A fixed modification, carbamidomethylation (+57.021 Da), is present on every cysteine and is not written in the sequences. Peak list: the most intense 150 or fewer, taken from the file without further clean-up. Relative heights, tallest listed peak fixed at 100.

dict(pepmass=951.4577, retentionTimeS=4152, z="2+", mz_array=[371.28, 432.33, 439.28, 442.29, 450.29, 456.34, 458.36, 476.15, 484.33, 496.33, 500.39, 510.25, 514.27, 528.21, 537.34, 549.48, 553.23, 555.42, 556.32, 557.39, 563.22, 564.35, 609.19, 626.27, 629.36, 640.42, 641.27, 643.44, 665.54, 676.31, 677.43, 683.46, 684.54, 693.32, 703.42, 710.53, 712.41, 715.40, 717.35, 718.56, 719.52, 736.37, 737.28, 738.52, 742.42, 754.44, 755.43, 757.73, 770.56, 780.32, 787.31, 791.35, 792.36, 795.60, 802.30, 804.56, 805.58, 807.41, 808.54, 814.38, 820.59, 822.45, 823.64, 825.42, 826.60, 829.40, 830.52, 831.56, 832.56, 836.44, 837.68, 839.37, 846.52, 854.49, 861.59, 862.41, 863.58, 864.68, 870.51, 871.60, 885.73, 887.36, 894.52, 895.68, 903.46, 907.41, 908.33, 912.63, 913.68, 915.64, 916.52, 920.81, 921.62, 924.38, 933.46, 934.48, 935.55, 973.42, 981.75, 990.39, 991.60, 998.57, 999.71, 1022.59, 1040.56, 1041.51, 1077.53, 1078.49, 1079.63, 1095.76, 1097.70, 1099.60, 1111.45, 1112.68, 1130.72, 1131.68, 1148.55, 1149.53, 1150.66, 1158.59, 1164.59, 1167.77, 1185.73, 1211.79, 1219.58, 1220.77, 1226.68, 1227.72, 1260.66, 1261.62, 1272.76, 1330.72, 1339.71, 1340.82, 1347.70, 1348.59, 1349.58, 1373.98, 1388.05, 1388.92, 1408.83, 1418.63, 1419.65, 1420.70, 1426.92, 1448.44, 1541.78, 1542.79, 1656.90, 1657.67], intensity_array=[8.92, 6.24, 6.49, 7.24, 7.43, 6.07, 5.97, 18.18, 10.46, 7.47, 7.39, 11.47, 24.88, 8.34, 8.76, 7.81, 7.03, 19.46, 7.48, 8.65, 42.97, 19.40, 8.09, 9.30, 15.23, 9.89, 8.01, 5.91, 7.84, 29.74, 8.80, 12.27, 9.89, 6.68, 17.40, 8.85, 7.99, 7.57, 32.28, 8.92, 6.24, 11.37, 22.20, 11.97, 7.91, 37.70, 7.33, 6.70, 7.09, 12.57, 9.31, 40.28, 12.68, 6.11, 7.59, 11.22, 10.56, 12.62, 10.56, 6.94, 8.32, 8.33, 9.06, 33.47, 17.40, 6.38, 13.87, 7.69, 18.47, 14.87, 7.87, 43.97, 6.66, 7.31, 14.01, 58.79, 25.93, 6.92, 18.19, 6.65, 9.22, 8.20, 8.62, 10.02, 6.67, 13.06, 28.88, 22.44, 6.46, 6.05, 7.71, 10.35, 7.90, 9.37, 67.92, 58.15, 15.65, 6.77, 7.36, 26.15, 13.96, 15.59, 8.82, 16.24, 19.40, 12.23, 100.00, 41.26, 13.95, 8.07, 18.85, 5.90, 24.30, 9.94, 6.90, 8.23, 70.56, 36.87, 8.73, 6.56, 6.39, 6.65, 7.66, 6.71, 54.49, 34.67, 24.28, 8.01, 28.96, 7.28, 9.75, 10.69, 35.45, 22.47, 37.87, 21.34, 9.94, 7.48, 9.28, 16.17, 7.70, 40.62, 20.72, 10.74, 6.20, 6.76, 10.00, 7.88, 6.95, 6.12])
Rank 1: LGEALAQAASQADLSDDAR 99%
Mods: none; Formula: C77H128N24O32; Error: -6.2 ppm; Bonds covered: 14 of 18; Source protein: Metal-dependent carboxypeptidase (MXAN_5988, Q1CZQ0); Position in protein: 62-80; Species: Myxococcus xanthus
Explained peaks: 371.28 [b4], 456.34 [a5], 476.15 [y4], 484.33 [b5], 537.34 [b6-H2O], 555.42 [b6], 556.32 [b6 isotope], 563.22 [y5], 564.35 [y5 isotope], 676.31 [y6], 677.43 [y6 isotope], 683.46 [b7], 736.37 [b8-H2O], 754.44 [b8], 755.43 [b8 isotope], 791.35 [y7], 792.36 [y7 isotope], 807.41 [b9-H2O], 825.42 [b9], 826.60 [b9 isotope], 862.41 [y8], 863.58 [y8 isotope], 894.52 [b10-H2O], 912.63 [b10], 913.68 [b10 isotope], 973.42 [y9-NH3], 990.39 [y9], 1022.59 [b11-H2O], 1040.56 [b11], 1041.51 [b11 isotope], 1077.53 [y10], 1078.49 [y10 isotope], 1148.55 [y11], 1149.53 [y11 isotope], 1219.58 [y12], 1220.77 [y12 isotope], 1226.68 [b13], 1227.72 [b13 isotope], 1339.71 [b14], 1340.82 [b14 isotope], 1347.70 [y13], 1348.59 [y13 isotope], 1408.83 [b15-H2O], 1418.63 [y14], 1419.65 [y14 isotope], 1541.78 [b16], 1542.79 [b16 isotope], 1656.90 [b17]

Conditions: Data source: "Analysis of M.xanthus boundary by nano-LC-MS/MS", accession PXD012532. Species sampled: Myxococcus xanthus DK 1622. Sample conditions: strain: DK1622; material: colony cells from interaction zone; medium: CTT agar (1.5%); pairing: wild type with wild type (non-boundary); genotype: wild type. The protein sample was treated with trypsin for digestion. Instrument used: LTQ Orbitrap Velos. Fragmentation used: CID. Low-resolution MS/MS; allow 0.5 m/z on fragment masses.